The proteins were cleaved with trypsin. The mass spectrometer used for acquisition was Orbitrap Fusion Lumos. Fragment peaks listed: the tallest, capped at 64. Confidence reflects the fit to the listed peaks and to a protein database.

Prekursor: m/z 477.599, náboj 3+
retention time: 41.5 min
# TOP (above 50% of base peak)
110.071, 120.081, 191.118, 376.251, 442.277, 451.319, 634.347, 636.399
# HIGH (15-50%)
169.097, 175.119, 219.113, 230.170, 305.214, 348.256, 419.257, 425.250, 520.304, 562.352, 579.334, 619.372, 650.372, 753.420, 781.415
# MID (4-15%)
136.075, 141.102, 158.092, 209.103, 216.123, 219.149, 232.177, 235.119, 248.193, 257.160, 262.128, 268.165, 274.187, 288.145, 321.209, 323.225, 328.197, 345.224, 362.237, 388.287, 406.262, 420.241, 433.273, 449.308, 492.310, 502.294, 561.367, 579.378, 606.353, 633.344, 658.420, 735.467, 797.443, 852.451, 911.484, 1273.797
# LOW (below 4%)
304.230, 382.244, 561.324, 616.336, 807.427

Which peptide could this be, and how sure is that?
(+304.21)-NTNFAHPAVR - confident

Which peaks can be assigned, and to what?
110.071 (imm(H)), 120.081 (imm(F)), 141.102 (internal PA-CO), 158.092 (y1-NH3), 169.097 (internal PA), 175.119 (y1), 191.118 (internal FA-CO), 209.103 (internal AH), 219.113 (internal FA), 235.119 (internal HP), 257.160 (y2-NH3), 268.165 (internal PAV), 274.187 (y2), 305.214 (tag ion), 328.197 (y3-NH3), 345.224 (y3), 419.257 (b1), 425.250 (y4-NH3), 442.277 (y4), 492.310 (a2), 502.294 (b2-H2O), 520.304 (b2), 579.334 (y5), 606.353 (a3), 616.336 (b3-H2O), 633.344 (y6-NH3), 634.347 (b3), 650.372 (y6), 753.420 (a4), 781.415 (b4), 797.443 (y7), 852.451 (b5), 911.484 (y8)

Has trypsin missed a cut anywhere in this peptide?
None.

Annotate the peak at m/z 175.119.
m/z 175.119, ion y1, the last residue (R), charge 1+.

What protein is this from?
Small ribosomal subunit protein mS29 (Dap3, Q9ER88), residues 107 to 116.

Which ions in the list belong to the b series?
b1, b2, b3, b4 and b5.